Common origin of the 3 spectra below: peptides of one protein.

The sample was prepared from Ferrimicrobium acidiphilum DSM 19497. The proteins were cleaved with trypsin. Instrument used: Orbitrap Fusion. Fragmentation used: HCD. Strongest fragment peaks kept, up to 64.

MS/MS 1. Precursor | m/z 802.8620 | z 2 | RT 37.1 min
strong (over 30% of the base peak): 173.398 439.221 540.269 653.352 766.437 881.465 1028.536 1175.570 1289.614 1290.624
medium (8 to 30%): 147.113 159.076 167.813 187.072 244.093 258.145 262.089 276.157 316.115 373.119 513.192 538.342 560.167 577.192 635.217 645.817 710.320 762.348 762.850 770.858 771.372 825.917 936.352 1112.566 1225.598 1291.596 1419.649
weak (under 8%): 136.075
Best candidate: DAENM[+15.9949]FDLLTYEK, confident
Labelled peaks: y(1) = 147.113, y(2) = 276.157, y(3) = 439.221, y(4) = 540.269, y(5) = 653.352, y(6) = 766.437, y(7) = 881.465, y(8) = 1028.536, y(9) = 1175.570, y(10) = 1289.614, b(2) = 187.072, b(3) = 316.115, b(5) = 577.192, y(2)-H2O = 258.145, b(5)-NH3 = 560.167, a(2) = 159.076, EN internal = 244.093, NM[+15.9949] internal = 262.089, Imm-Y = 136.075, y(10) 13C = 1290.624

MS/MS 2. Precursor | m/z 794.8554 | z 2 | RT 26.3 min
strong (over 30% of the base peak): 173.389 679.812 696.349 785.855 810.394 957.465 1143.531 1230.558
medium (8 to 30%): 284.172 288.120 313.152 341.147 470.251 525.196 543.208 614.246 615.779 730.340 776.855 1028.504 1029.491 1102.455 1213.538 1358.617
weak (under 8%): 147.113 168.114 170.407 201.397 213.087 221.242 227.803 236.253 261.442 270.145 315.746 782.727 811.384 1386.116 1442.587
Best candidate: ETGASDAFNPEWHK, confident
Labelled peaks: y(1) = 147.113, y(2) = 284.172, y(3) = 470.251, y(5) = 696.349, y(6) = 810.394, y(7) = 957.465, y(8) = 1028.504, y(9) = 1143.531, y(10) = 1230.558, y(10)²⁺ = 615.779, y(12) = 1358.617, y(12)²⁺ = 679.812, y(13)²⁺ = 730.340, b(3) = 288.120, b(13) = 1442.587, y(10)-NH3 = 1213.538, b(2)-H2O = 213.087, b(4)-H2O = 341.147, b(6)-H2O = 543.208, b(7)-H2O = 614.246, precursor-H2O²⁺ = 785.855

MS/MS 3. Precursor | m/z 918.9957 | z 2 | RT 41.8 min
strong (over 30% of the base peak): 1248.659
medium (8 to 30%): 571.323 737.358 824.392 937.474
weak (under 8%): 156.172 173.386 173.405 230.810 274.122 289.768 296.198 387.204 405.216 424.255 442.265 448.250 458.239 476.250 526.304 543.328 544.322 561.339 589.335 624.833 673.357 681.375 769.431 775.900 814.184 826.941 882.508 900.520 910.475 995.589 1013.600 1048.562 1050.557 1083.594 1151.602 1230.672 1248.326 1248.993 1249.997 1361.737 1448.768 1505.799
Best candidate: LAFGSLPTLISPSSYQR, confident
Labelled peaks: y(6) = 737.358, y(7) = 824.392, y(8) = 937.474, y(9) = 1050.557, y(10) = 1151.602, y(11) = 1248.659, y(11)²⁺ = 624.833, y(12) = 1361.737, y(12)²⁺ = 681.375, y(13) = 1448.768, y(14) = 1505.799, y(15)²⁺ = 826.941, b(5) = 476.250, b(6) = 589.335, b(9) = 900.520, b(10) = 1013.600, b(5)-H2O = 458.239, b(6)-H2O = 571.323, b(8)-H2O = 769.431, b(9)-H2O = 882.508, b(10)-H2O = 995.589, a(6) = 561.339, precursor-NH3²⁺ = 910.475, FGSL internal = 405.216

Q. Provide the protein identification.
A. Aminopeptidase (pepN, A0A0D8FXE1).

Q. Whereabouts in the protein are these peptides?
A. ETGASDAFNPEWHK (331-344), DAENMFDLLTYEK (376-388), LAFGSLPTLISPSSYQR (785-801).

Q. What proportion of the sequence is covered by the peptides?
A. Coverage by residue: 44 of 847 (5%).